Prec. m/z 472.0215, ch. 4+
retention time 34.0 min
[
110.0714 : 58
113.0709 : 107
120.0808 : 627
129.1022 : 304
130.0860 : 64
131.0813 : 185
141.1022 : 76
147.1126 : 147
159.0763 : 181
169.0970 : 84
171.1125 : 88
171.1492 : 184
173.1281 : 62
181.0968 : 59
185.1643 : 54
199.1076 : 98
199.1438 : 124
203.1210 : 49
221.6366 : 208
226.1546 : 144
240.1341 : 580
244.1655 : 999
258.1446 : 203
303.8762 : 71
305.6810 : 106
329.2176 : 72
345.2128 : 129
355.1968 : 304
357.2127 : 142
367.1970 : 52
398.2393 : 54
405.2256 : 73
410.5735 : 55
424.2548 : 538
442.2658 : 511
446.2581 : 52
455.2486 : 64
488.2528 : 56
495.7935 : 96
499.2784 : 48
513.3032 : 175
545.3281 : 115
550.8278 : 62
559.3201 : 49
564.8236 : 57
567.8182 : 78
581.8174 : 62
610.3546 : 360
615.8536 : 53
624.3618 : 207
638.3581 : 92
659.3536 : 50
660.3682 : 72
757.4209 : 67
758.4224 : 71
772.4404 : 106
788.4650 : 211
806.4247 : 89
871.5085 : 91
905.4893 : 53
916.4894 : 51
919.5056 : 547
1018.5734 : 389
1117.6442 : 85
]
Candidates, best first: {"GTVVMKDGKVIFPAPTPK": "very high, 99%"}
PTMs: none
Elemental formula: C87H145N21O23S
Calculated mass: 1884.0543 Da
Precursor mass error: +1.4 ppm
Explained intensity: 66%
Bonds covered: 12 of 17
Protein's organism: Homo sapiens
Order not fixed by the main ion series: G1-T2, K6-K9, V10-I11
Interpreted peaks:
[
110.0714 : 58 <unknown>
113.0709 : 107 <unknown>
120.0808 : 627 <immonium F>
129.1022 : 304 <y1-H2O>
130.0860 : 64 <y1-NH3>
131.0813 : 185 <a2>
141.1022 : 76 <internal PA-CO>
147.1126 : 147 <y1>
159.0763 : 181 <b2>
169.0970 : 84 <internal PA>
171.1125 : 88 <internal PT-CO>
171.1492 : 184 <internal VV-CO>
173.1281 : 62 <unknown>
181.0968 : 59 <internal PT-H2O>
185.1643 : 54 <unknown>
199.1076 : 98 <internal PT>
199.1438 : 124 <internal VV>
203.1210 : 49 <unknown>
221.6366 : 208 <y4²⁺>
226.1546 : 144 <y2-H2O>
240.1341 : 580 <b3-H2O>
244.1655 : 999 <y2>
258.1446 : 203 <b3>
303.8762 : 71 <unknown>
305.6810 : 106 <y6²⁺>
329.2176 : 72 <a4>
345.2128 : 129 <y3>
355.1968 : 304 <unknown>
357.2127 : 142 <b4>
367.1970 : 52 <internal PAPT>
398.2393 : 54 <unknown>
405.2256 : 73 <unknown>
410.5735 : 55 <unknown>
424.2548 : 538 <y4-H2O>
442.2658 : 511 <y4>
446.2581 : 52 <unknown>
455.2486 : 64 <unknown>
488.2528 : 56 <b5>
495.7935 : 96 <unknown>
499.2784 : 48 <b10-H2O²⁺>
513.3032 : 175 <y5>
545.3281 : 115 <unknown>
550.8278 : 62 <unknown>
559.3201 : 49 <unknown>
564.8236 : 57 <b11²⁺>
567.8182 : 78 <unknown>
581.8174 : 62 <unknown>
610.3546 : 360 <y6>
615.8536 : 53 <unknown>
624.3618 : 207 <unknown>
638.3581 : 92 <b12²⁺>
659.3536 : 50 <unknown>
660.3682 : 72 <unknown>
757.4209 : 67 <y7>
758.4224 : 71 <unknown>
772.4404 : 106 <unknown>
788.4650 : 211 <unknown>
806.4247 : 89 <unknown>
871.5085 : 91 <unknown>
905.4893 : 53 <unknown>
916.4894 : 51 <b9>
919.5056 : 547 <unknown>
1018.5734 : 389 <unknown>
1117.6442 : 85 <unknown>
]

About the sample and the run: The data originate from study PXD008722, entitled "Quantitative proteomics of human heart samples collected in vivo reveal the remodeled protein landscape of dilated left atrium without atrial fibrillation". Taxon: Homo sapiens. Proteolysis was carried out with trypsin. Mass spectrometer Q Exactive, fragmentation HCD.